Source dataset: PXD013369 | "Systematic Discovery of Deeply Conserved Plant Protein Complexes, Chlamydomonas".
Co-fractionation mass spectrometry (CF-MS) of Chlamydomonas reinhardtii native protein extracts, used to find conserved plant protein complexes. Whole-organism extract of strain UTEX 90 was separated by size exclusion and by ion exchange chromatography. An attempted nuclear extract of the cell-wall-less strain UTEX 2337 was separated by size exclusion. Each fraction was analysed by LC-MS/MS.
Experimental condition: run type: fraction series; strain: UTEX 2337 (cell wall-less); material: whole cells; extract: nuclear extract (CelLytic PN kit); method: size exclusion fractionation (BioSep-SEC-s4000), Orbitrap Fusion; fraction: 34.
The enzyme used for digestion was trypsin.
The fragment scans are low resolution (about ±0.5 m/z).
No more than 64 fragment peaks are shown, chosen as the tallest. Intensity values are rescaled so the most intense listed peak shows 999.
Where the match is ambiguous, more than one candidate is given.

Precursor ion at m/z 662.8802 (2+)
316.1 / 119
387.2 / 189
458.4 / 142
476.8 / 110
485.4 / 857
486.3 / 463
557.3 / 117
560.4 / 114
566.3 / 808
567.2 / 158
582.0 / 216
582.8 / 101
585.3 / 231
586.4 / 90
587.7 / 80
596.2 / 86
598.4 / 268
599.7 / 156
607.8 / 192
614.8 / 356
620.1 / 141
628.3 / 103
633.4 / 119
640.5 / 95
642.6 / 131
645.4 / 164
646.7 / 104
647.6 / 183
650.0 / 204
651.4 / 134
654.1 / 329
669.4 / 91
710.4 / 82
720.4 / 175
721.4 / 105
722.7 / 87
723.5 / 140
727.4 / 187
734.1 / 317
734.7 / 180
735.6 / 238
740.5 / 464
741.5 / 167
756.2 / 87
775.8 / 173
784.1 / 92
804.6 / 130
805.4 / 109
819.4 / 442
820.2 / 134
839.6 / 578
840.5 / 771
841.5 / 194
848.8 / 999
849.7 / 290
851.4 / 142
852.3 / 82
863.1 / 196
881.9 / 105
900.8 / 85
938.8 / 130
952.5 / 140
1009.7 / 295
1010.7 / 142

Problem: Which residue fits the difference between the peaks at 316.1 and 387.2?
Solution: Observed difference: 71.1. Matching residue: alanine (A). Residue mass: 71.0.

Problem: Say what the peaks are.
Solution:
- 485.4: y(4)
- 598.4: y(5)
- 669.4: y(6)
- 740.5: y(7)
- 839.6: y(8)
- 938.8: y(9)
- 1009.7: y(10)
- 316.1: b(2)
- 387.2: b(3)
- 585.3: b(5)
- 727.4: b(7)
- 840.5: b(8)
- 723.5: y(7)-NH3
- 458.4: a(4)
- 557.3: a(5)
- 654.1: precursor-H2O^2+
- 586.4: b(5) 13C
- 741.5: y(7) 13C
- 841.5: b(8) 13C
- 1010.7: y(10) 13C

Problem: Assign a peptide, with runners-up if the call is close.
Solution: WEAVVAALPQLK
Confidence: 99%

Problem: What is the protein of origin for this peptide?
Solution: Uncharacterized protein (CHLRE_11g467713v5, A0A2K3D7T7), residues 110 to 121 (other genes whose proteins hold it: 2).